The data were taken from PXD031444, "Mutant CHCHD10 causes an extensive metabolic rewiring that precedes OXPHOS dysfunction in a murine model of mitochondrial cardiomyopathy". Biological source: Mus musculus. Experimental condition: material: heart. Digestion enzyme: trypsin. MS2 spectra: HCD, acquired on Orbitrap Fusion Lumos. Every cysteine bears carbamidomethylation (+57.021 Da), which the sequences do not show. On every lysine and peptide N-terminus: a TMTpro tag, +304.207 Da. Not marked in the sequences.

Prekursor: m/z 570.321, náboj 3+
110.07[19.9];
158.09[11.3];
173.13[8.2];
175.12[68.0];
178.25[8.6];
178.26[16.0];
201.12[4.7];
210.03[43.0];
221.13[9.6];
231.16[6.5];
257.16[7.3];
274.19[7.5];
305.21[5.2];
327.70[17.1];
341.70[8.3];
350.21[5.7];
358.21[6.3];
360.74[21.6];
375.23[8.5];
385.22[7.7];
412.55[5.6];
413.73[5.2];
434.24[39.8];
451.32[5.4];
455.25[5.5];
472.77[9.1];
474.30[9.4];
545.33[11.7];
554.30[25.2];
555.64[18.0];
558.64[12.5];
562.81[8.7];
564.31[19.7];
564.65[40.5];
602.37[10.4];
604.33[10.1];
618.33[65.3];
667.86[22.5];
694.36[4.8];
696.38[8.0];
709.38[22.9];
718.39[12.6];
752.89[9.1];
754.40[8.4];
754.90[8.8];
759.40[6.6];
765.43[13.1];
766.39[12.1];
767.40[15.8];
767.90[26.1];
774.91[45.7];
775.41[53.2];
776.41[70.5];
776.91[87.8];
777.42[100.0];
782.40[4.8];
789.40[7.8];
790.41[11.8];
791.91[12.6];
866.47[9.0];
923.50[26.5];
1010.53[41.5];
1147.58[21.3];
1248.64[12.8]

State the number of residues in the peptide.
Residue count: 12.

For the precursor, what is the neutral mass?
The m/z less the proton mass (1.00728), all multiplied by 3, is 1707.941 Da.

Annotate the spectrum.
175.12 = y1; 618.33 = b8^2; 1010.53 = y9; 564.65 = parent-NH3^3; 923.50 = y8; 554.30 = b7^2; 709.38 = b10-H2O^2; 667.86 = b9^2; 1147.58 = y10; 110.07 = imm H; 564.31 = parent-H2O^3; 765.43 = y6; 1248.64 = y11; 718.39 = b10^2; 545.33 = b2-NH3; 158.09 = y1-NH3; 602.37 = y5; 474.30 = y4; 472.77 = b6^2; 866.47 = y7; 375.23 = y3; 341.70 = b3-NH3^2; 173.13 = int VT-CO; 385.22 = b4-NH3^2; 274.19 = y2; 257.16 = y2-NH3; 231.16 = b1^2; 358.21 = y3-NH3; 350.21 = b3^2; 413.73 = b5-NH3^2; 305.21 = tag ion; 201.12 = int VT

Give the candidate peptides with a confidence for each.
RTHSGTYQVTVR (confidence 0.99)

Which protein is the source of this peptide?
Myosin-binding protein C, cardiac-type (Mybpc3, O70468), residues 1033 to 1044.

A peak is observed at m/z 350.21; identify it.
m/z 350.21 is identified as b3^2, representing the first 3 residues (RTH), charge 2+.